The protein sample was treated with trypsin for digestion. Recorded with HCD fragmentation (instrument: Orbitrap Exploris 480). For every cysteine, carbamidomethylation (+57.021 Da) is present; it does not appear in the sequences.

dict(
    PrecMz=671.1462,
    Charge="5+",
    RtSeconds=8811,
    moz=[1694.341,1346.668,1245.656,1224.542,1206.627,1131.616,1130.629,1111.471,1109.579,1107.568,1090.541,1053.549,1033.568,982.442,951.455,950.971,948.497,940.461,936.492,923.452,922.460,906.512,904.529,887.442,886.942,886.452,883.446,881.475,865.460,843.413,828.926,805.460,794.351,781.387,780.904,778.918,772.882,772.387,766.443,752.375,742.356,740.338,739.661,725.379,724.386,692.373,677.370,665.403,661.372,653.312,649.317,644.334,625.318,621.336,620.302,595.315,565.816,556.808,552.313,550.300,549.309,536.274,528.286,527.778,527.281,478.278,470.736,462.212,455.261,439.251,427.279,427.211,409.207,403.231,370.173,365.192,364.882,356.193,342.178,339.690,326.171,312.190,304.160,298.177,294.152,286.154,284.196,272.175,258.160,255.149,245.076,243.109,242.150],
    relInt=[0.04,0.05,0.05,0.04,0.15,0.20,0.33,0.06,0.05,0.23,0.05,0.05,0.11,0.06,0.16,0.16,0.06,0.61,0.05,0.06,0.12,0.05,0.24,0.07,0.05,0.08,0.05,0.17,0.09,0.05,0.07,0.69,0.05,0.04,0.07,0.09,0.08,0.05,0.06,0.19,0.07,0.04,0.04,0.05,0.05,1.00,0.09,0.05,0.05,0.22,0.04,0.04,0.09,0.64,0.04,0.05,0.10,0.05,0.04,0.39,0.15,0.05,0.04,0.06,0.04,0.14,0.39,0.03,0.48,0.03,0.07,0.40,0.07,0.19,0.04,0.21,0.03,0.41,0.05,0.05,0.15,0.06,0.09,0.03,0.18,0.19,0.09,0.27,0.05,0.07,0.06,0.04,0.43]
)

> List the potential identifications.
GHVALAQLCIDHLDLDELVWIPTGHSWQK
Confidence: 99%

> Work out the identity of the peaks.
284.20: int(VAL), 294.15: b3, 312.19: int(IPT), 365.19: b4, 470.74: y8++, 478.28: b5, 527.28: y9++, 528.29: int(ELVW), 549.31: b6, 649.32: b12-H2O++, 677.37: b7, 725.38: y18+++, 742.36: y6, 772.39: b14++, 772.88: b14++ isotope, 828.93: b15++, 843.41: y7, 886.45: b16++, 922.46: y8-H2O, 923.45: y8-NH3, 940.46: y8, 950.97: b17++, 1053.55: y9, 1206.63: b21++
Further peaks fit a co-eluting peptide: LQNVPLTDPEVLAAFVER (3+, m/z 671.04): 242.15: b2, 304.16: y2, 356.19: b3, 403.23: y3, 455.26: b4, 550.30: y4, 552.31: b5, 621.34: y5, 692.37: y6, 766.44: b7, 805.46: y7, 881.48: b8, 904.53: y8, 1033.57: y9, 1107.57: b10, 1245.66: y11